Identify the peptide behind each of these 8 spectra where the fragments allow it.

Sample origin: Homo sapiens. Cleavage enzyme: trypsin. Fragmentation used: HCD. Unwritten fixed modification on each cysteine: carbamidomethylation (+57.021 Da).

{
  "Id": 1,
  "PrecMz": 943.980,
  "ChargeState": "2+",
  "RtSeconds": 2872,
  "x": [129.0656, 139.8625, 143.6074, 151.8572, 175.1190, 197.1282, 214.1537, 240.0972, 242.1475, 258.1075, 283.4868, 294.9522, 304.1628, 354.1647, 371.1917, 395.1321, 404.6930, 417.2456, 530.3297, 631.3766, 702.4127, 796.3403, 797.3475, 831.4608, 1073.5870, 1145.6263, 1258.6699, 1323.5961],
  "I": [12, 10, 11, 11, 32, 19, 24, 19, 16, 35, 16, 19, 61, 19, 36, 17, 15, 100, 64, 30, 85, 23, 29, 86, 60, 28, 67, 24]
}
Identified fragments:
| m/z | ion |
|---|---|
| 175.1190 | y1 |
| 304.1628 | y2 |
| 417.2456 | y3 |
| 530.3297 | y4 |
| 631.3766 | y5 |
| 702.4127 | y6 |
| 831.4608 | y7 |
| 1073.5870 | y9 |
| 1258.6699 | y11 |
| 242.1475 | b2 |
| 371.1917 | b3 |
| 354.1647 | b3-NH3 |
| 796.3403 | b7-NH3 |
| 214.1537 | a2 |
| 240.0972 | internal-EQ-H2O |
| 258.1075 | internal-EQ |
| 797.3475 | b7-NH3 13C |
Best candidate: QLEQENAELEATLLER selected as M+1
Assignment confidence: highly likely, 90%
Lower-ranked matches: none
Monoisotopic mass: 1884.9429 Da; Share of listed intensity explained: 81%; Backbone bonds with an ion: 11 of 15

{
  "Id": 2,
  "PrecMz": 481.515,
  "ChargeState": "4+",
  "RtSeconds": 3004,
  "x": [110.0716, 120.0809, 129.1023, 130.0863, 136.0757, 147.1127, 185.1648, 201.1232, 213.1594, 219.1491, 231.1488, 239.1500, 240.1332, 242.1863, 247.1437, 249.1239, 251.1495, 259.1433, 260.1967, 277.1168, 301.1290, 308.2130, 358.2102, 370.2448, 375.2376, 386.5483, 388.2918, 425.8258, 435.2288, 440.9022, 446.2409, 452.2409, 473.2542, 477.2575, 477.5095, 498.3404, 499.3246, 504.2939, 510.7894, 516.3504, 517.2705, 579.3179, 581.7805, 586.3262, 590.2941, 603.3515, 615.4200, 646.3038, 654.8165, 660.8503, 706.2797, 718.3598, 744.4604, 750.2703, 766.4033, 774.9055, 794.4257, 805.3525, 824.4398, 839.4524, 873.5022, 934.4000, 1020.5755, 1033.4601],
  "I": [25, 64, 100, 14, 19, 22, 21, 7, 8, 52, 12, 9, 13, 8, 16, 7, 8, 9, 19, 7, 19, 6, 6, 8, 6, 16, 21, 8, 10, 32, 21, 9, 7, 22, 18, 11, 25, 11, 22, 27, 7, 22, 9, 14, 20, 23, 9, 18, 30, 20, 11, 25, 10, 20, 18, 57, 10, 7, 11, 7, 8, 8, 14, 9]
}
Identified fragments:
| m/z | ion |
|---|---|
| 147.1127 | y1 |
| 260.1967 | y2 |
| 388.2918 | y3 |
| 516.3504 | y4 |
| 615.4200 | y5 |
| 308.2130 | y5++ |
| 744.4604 | y6 |
| 873.5022 | y7 |
| 1020.5755 | y8 |
| 510.7894 | y8++ |
| 579.3179 | y9++ |
| 386.5483 | y9+++ |
| 660.8503 | y10++ |
| 440.9022 | y10+++ |
| 718.3598 | y11++ |
| 774.9055 | y12++ |
| 824.4398 | y13++ |
| 375.2376 | b3 |
| 603.3515 | b5 |
| 452.2409 | b7++ |
| 590.2941 | b9++ |
| 654.8165 | b10++ |
| 129.1023 | y1-H2O |
| 130.0863 | y1-NH3 |
| 242.1863 | y2-H2O |
| 498.3404 | y4-H2O |
| 499.3246 | y4-NH3 |
| 259.1433 | b2-NH3 |
| 358.2102 | b3-NH3 |
| 586.3262 | b5-NH3 |
| 581.7805 | b9-NH3++ |
| 646.3038 | b10-NH3++ |
| 477.2575 | parent-NH3++++ |
| 185.1648 | internal-VL-CO |
| 213.1594 | internal-VL |
| 219.1491 | internal-FV-CO |
| 247.1437 | internal-FV |
| 249.1239 | internal-FE-CO |
| 277.1168 | internal-FE |
| 301.1290 | internal-YH |
| 370.2448 | internal-QKL |
| 110.0716 | immonium H |
| 120.0809 | immonium F |
| 136.0757 | immonium Y |
| 477.5095 | parent-NH3++++ 13C |
Best candidate: KFVLDYHFEEVQKLK
Assignment confidence: almost certain, 99%
Lower-ranked matches: none
Monoisotopic mass: 1922.0302 Da; Share of listed intensity explained: 82%; Backbone bonds with an ion: 13 of 14

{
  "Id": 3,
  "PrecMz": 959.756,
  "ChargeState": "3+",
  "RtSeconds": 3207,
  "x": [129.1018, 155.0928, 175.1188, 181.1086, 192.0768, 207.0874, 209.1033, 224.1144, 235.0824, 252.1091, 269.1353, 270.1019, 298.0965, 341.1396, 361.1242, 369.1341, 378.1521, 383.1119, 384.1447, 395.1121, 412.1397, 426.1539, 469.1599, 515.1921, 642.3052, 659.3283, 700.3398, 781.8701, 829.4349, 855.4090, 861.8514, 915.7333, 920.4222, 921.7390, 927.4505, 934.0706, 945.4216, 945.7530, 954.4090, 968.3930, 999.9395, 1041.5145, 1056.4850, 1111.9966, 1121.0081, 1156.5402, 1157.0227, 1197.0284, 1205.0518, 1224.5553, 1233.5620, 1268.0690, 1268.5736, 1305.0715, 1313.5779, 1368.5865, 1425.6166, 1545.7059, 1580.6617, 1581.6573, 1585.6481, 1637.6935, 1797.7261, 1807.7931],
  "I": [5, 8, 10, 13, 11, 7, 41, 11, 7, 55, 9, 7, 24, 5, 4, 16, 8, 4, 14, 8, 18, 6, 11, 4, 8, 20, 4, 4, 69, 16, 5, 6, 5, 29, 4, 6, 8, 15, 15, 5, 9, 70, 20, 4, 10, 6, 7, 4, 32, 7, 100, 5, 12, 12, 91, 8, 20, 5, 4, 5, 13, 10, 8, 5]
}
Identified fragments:
| m/z | ion |
|---|---|
| 175.1188 | y1 |
| 659.3283 | y5 |
| 829.4349 | y7 |
| 1041.5145 | y9 |
| 1156.5402 | y10 |
| 700.3398 | y12++ |
| 781.8701 | y13++ |
| 855.4090 | y14++ |
| 999.9395 | y16++ |
| 1056.4850 | y17++ |
| 1121.0081 | y18++ |
| 1205.0518 | y20++ |
| 1233.5620 | y21++ |
| 1313.5779 | y22++ |
| 921.7390 | y23+++ |
| 252.1091 | b2 |
| 412.1397 | b3 |
| 469.1599 | b4 |
| 235.0824 | b4++ |
| 642.3052 | y5-NH3 |
| 1545.7059 | y13-NH3 |
| 1111.9966 | y18-H2O++ |
| 1224.5553 | y21-H2O++ |
| 1305.0715 | y22-NH3++ |
| 224.1144 | a2 |
| 384.1447 | a3 |
| 270.1019 | internal-HC-CO |
| 298.0965 | internal-HC |
Best candidate: [Carbamyl]-AHCGPAELCEFYSRDPDGLPCNLR
Assignment confidence: almost certain, 99%
Lower-ranked matches: none
Monoisotopic mass: 2876.2429 Da; Share of listed intensity explained: 68%; Backbone bonds with an ion: 15 of 23

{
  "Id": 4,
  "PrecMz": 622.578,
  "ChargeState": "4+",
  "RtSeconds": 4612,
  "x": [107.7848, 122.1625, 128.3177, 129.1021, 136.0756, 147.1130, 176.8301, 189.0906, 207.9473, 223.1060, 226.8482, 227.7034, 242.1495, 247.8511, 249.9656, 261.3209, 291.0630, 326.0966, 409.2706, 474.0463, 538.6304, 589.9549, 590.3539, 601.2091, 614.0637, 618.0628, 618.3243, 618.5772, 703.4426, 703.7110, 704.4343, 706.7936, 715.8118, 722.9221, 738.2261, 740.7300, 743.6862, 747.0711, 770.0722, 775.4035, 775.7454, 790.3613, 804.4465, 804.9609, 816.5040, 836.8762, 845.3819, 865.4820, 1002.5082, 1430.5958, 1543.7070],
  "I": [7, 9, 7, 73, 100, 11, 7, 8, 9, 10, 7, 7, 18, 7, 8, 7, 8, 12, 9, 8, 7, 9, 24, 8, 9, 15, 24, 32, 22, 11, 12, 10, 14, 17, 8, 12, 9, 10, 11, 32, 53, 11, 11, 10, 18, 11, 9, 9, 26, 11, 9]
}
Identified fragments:
| m/z | ion |
|---|---|
| 147.1130 | y1 |
| 590.3539 | y5 |
| 703.4426 | y6 |
| 816.5040 | y7 |
| 722.9221 | y12++ |
| 804.4465 | y13++ |
| 775.4035 | y19+++ |
| 1430.5958 | b11 |
| 715.8118 | b11++ |
| 1543.7070 | b12 |
| 129.1021 | y1-H2O |
| 706.7936 | b11-H2O++ |
| 223.1060 | a2 |
| 618.0628 | parent-H2O++++ |
| 618.3243 | parent-NH3++++ |
| 136.0756 | immonium Y |
| 618.5772 | parent-NH3++++ 13C |
Best candidate: YSEKEDKYEEEIKLLSDKLK
Assignment confidence: highly likely, 90%
Lower-ranked matches: none
Monoisotopic mass: 2486.2792 Da; Share of listed intensity explained: 54%; Backbone bonds with an ion: 9 of 19

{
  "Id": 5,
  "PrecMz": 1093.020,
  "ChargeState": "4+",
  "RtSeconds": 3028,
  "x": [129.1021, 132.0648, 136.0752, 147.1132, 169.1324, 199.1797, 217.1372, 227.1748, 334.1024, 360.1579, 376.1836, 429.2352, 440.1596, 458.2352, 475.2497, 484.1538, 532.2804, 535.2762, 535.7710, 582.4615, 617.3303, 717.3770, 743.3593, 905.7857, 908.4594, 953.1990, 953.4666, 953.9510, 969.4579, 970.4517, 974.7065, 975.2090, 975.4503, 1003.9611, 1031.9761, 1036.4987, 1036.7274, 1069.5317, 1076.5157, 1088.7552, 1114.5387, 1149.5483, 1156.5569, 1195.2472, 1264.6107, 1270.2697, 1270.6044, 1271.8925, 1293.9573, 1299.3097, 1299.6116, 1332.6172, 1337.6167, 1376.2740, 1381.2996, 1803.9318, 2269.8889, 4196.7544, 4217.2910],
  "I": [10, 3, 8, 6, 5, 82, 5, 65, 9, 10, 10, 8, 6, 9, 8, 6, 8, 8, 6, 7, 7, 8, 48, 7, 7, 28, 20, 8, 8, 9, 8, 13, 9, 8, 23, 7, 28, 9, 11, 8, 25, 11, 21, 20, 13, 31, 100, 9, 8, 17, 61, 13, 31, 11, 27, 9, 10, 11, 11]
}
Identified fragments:
| m/z | ion |
|---|---|
| 147.1132 | y1 |
| 376.1836 | y3 |
| 475.2497 | y4 |
| 717.3770 | y6 |
| 969.4579 | y8 |
| 1149.5483 | y19++ |
| 1156.5569 | y29+++ |
| 1270.2697 | y32+++ |
| 1337.6167 | y34+++ |
| 1381.2996 | y35+++ |
| 227.1748 | b2 |
| 129.1021 | y1-H2O |
| 199.1797 | a2 |
| 360.1579 | internal-LMD |
| 1270.6044 | y32+++ 13C |
Best candidate: ILMDSPEDADLFHSEEIKAPEKEEFLAWQHDLEVNDK selected as M+1
Assignment confidence: more likely than not, 80%
Lower-ranked matches: ILMDSPEDADLFHSEEIKAPEKEEFLAWQ[Deamidated]HDLEVNDK [less likely, 10%]
Either deamidation, or the instrument picked a heavier isotope.

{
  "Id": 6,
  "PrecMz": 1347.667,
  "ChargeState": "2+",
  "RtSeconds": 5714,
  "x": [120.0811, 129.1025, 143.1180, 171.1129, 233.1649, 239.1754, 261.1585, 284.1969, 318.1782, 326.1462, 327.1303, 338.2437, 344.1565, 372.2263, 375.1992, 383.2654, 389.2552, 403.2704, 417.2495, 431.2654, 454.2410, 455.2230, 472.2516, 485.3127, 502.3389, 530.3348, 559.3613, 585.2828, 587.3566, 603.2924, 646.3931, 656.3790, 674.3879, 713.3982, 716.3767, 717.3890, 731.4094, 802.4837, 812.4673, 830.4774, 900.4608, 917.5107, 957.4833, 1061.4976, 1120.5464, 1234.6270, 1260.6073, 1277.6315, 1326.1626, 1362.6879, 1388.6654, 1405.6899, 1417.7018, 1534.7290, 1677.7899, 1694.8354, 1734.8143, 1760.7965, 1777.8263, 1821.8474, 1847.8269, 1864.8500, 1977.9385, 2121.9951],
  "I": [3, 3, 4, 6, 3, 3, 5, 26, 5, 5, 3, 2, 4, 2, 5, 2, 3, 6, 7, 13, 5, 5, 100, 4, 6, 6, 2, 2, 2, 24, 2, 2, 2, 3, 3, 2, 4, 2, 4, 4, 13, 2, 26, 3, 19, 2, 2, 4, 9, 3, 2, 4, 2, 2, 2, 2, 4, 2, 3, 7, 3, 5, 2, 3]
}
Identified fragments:
| m/z | ion |
|---|---|
| 261.1585 | y2 |
| 318.1782 | y3 |
| 375.1992 | y4 |
| 472.2516 | y5 |
| 603.2924 | y6 |
| 716.3767 | y7 |
| 900.4608 | y9 |
| 957.4833 | y10 |
| 1120.5464 | y11 |
| 1277.6315 | y12 |
| 1405.6899 | y14 |
| 1534.7290 | y15 |
| 1777.8263 | y18 |
| 1864.8500 | y19 |
| 171.1129 | b2 |
| 284.1969 | b3 |
| 431.2654 | b4 |
| 530.3348 | b5 |
| 587.3566 | b6 |
| 674.3879 | b7 |
| 731.4094 | b8 |
| 830.4774 | b9 |
| 917.5107 | b10 |
| 1417.7018 | b16 |
| 129.1025 | y1-H2O |
| 455.2230 | y5-NH3 |
| 1260.6073 | y12-NH3 |
| 1388.6654 | y14-NH3 |
| 1760.7965 | y18-NH3 |
| 1847.8269 | y19-NH3 |
| 656.3790 | b7-H2O |
| 713.3982 | b8-H2O |
| 812.4673 | b9-H2O |
| 143.1180 | a2 |
| 403.2704 | a4 |
| 502.3389 | a5 |
| 559.3613 | a6 |
| 646.3931 | a7 |
| 802.4837 | a9 |
| 326.1462 | internal-PGGN |
| 417.2495 | internal-LFVG |
| 120.0811 | immonium F |
Best candidate: GILFVGSGVSGGEEGAR[Deamidated]YGPSLMPGGNK
Assignment confidence: almost certain, 99%
Lower-ranked matches: none
Monoisotopic mass: 2693.3119 Da; Share of listed intensity explained: 83%; Backbone bonds with an ion: 21 of 27

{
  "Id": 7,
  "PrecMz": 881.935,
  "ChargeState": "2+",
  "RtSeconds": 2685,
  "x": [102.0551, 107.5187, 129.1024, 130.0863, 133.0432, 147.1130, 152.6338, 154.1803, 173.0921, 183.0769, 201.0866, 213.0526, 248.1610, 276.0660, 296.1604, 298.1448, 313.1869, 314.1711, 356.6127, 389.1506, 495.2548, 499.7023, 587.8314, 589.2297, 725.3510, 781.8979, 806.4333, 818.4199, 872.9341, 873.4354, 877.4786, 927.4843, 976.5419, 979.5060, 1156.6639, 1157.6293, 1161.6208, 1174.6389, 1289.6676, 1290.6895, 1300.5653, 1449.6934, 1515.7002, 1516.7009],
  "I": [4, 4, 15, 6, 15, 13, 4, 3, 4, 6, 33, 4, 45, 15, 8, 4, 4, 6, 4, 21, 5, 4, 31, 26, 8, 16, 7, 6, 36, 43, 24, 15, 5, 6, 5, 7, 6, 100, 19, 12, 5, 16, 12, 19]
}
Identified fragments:
| m/z | ion |
|---|---|
| 147.1130 | y1 |
| 248.1610 | y2 |
| 806.4333 | y7 |
| 877.4786 | y8 |
| 976.5419 | y9 |
| 1174.6389 | y11 |
| 587.8314 | y11++ |
| 1289.6676 | y12 |
| 1449.6934 | y13 |
| 725.3510 | y13++ |
| 781.8979 | y14++ |
| 201.0866 | b2 |
| 314.1711 | b3 |
| 589.2297 | b5 |
| 1515.7002 | b14 |
| 129.1024 | y1-H2O |
| 130.0863 | y1-NH3 |
| 1157.6293 | y11-NH3 |
| 183.0769 | b2-H2O |
| 296.1604 | b3-H2O |
| 102.0551 | a1 |
| 173.0921 | a2 |
| 872.9341 | parent-H2O++ |
| 873.4354 | parent-NH3++ |
| 276.0660 | internal-CD |
| 389.1506 | internal-LCD |
| 133.0432 | immonium C(cam) |
| 1516.7009 | b14 13C |
Best candidate: EALCDPTVASRLSDTK
Assignment confidence: almost certain, 99%
Lower-ranked matches: none
Monoisotopic mass: 1761.8567 Da; Share of listed intensity explained: 86%; Backbone bonds with an ion: 9 of 15

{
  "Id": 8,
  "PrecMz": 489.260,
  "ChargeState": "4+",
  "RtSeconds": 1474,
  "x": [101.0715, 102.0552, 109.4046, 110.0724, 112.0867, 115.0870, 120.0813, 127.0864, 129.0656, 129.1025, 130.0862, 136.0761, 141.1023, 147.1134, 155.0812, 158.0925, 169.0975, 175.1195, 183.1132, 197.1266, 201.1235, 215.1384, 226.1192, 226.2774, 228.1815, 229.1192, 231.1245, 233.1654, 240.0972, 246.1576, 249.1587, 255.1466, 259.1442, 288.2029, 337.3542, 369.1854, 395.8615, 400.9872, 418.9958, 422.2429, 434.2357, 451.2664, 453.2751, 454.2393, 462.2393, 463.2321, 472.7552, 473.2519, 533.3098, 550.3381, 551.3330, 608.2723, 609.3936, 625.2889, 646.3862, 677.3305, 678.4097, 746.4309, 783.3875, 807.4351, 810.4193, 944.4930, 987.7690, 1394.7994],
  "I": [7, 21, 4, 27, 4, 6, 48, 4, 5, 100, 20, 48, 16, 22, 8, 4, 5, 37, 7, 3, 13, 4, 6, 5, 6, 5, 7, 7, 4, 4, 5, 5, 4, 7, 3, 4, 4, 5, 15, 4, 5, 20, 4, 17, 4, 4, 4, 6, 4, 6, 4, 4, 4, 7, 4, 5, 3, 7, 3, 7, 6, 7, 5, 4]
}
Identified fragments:
| m/z | ion |
|---|---|
| 175.1195 | y1 |
| 288.2029 | y2 |
| 451.2664 | y3 |
| 550.3381 | y4 |
| 807.4351 | y6 |
| 944.4930 | y7 |
| 472.7552 | y7++ |
| 783.3875 | y12++ |
| 158.0925 | y1-NH3 |
| 434.2357 | y3-NH3 |
| 533.3098 | y4-NH3 |
| 259.1442 | b2-NH3 |
| 101.0715 | immonium Q |
| 102.0552 | immonium E |
| 110.0724 | immonium H |
| 112.0867 | immonium R-NH3 |
| 120.0813 | immonium F |
| 136.0761 | immonium Y |
Best candidate: KFLNESYKHEQVYIR
Assignment confidence: almost certain, 99%
Lower-ranked matches: none
Monoisotopic mass: 1953.0108 Da; Share of listed intensity explained: 40%; Backbone bonds with an ion: 7 of 14